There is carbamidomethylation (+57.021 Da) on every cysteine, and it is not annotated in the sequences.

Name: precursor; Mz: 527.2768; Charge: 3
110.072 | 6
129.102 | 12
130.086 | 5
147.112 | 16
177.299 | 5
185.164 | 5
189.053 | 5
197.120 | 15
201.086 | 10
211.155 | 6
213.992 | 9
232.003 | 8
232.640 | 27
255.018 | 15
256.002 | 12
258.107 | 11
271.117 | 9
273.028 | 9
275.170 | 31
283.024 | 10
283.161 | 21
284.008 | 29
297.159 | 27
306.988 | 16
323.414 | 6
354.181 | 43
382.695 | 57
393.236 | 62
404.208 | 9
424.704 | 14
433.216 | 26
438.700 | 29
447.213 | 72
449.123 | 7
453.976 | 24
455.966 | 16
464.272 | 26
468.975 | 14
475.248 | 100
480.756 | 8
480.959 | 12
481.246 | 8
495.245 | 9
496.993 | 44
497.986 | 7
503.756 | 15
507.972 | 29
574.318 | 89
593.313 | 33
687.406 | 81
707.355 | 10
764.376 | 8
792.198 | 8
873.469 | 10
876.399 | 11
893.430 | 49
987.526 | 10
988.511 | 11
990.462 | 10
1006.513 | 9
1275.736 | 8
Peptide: RVHAENGELVAEGAK, 0.99
Modified residues: none
Chemical formula: C66H110N22O23
Monoisotopic mass: 1578.8114 Da
Precursor error: -1.8 ppm
Matched intensity: 69%
Bond coverage: 11 of 14
Measured neutral mass: 1578.809 Da
Stretches of unproven order: R1-H3, G13-A14
Labelled peaks:
110.072 | 6 "imm(H)"
129.102 | 12 "y1-H2O+"
130.086 | 5 "y1-NH3+"
147.112 | 16 "y1+"
177.299 | 5 "n/a"
185.164 | 5 "n/a"
189.053 | 5 "n/a"
197.120 | 15 "b3++"
201.086 | 10 "internal-AE"
211.155 | 6 "n/a"
213.992 | 9 "n/a"
232.003 | 8 "n/a"
232.640 | 27 "b4++"
255.018 | 15 "n/a"
256.002 | 12 "n/a"
258.107 | 11 "internal-AEG"
271.117 | 9 "n/a"
273.028 | 9 "n/a"
275.170 | 31 "y3+"
283.024 | 10 "n/a"
283.161 | 21 "n/a"
284.008 | 29 "n/a"
297.159 | 27 "b5++"
306.988 | 16 "n/a"
323.414 | 6 "n/a"
354.181 | 43 "b6++"
382.695 | 57 "b7++"
393.236 | 62 "b3+"
404.208 | 9 "y4+"
424.704 | 14 "n/a"
433.216 | 26 "n/a"
438.700 | 29 "b8-NH3++"
447.213 | 72 "b8++"
449.123 | 7 "n/a"
453.976 | 24 "n/a"
455.966 | 16 "n/a"
464.272 | 26 "b4+"
468.975 | 14 "n/a"
475.248 | 100 "y5+"
480.756 | 8 "n/a"
480.959 | 12 "n/a"
481.246 | 8 "n/a"
495.245 | 9 "b9-NH3++"
496.993 | 44 "n/a"
497.986 | 7 "n/a"
503.756 | 15 "b9++"
507.972 | 29 "n/a"
574.318 | 89 "y6+"
593.313 | 33 "b5+"
687.406 | 81 "y7+"
707.355 | 10 "b6+"
764.376 | 8 "b7+"
792.198 | 8 "n/a"
873.469 | 10 "y9+"
876.399 | 11 "b8-NH3+"
893.430 | 49 "b8+"
987.526 | 10 "n/a"
988.511 | 11 "b9-H2O+"
990.462 | 10 "n/a"
1006.513 | 9 "b9+"
1275.736 | 8 "n/a"

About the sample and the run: The material is from Homo sapiens. The peptide ions were fragmented by HCD.